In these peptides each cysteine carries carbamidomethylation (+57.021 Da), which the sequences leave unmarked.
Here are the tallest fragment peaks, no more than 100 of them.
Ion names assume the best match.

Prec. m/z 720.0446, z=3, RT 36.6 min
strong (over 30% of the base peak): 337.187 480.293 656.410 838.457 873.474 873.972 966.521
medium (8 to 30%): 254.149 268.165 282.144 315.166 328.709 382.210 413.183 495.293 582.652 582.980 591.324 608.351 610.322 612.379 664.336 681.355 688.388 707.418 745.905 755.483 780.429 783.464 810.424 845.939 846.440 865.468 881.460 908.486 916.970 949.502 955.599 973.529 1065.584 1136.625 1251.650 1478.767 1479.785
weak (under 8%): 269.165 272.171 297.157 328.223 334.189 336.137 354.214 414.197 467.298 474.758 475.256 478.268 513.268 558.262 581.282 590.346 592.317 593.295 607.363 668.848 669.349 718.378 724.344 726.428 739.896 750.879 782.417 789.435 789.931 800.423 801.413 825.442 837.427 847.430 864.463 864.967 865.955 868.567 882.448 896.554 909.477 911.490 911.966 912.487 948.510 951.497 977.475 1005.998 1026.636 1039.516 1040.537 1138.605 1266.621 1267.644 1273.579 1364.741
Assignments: 480.293 [y4], 608.351 [y5], 707.418 [y6], 354.214 [y6++], 838.457 [y7], 966.521 [y8], 1065.584 [y9], 1136.625 [y10], 1251.650 [y11], 1364.741 [y12], 1478.767 [y13], 739.896 [y13++], 789.435 [y14++], 873.474 [y16++], 282.144 [b3], 413.183 [b4], 581.282 [b6], 591.324 [y5-NH3], 949.502 [y8-NH3], 475.256 [y8-NH3++], 780.429 [y14-H2O++], 864.463 [y16-H2O++], 864.967 [y16-NH3++], 254.149 [a3], 268.165 [internal PAV], 334.189 [internal PHV], 382.210 [internal PAVN], 414.197 [internal NLDA], 495.293 [internal PAVNL], 610.322 [internal PAVNLD], 789.931 [y14++ isotope], 865.468 [y16-NH3++ isotope], 873.972 [y16++ isotope]
Top candidate: [Gln->pyro-Glu]-QLGMPAVNLDAVQMVQPHVK, probability 0.99
PTMs: cyclisation to pyroglutamate on the N-terminus | Elemental formula: C95H156N26O27S2 | Monoisotopic mass: 2157.1075 Da | Error: +2.1 ppm | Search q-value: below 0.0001 | Protein: General secretion pathway protein E, N-terminal domain protein (MXAN_4667, Q1D3E0) | Position in protein: 57-76
Another precursor seems to contribute: NTVFNAQAQSAASLVPSLLAR, charge 3, m/z 720.06; its peaks: 315.166 [b3], 656.410 [y6], 868.567 [y8], 955.599 [y9], 1026.636 [y10]

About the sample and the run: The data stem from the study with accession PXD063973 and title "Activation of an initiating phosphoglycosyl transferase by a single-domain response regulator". Sample: Myxococcus xanthus DK 1622. Sample conditions: strain: DK1622 background; material: cells. Cleavage enzyme: trypsin. The measurements used Orbitrap Exploris 480 as the mass spectrometer and HCD for fragmentation.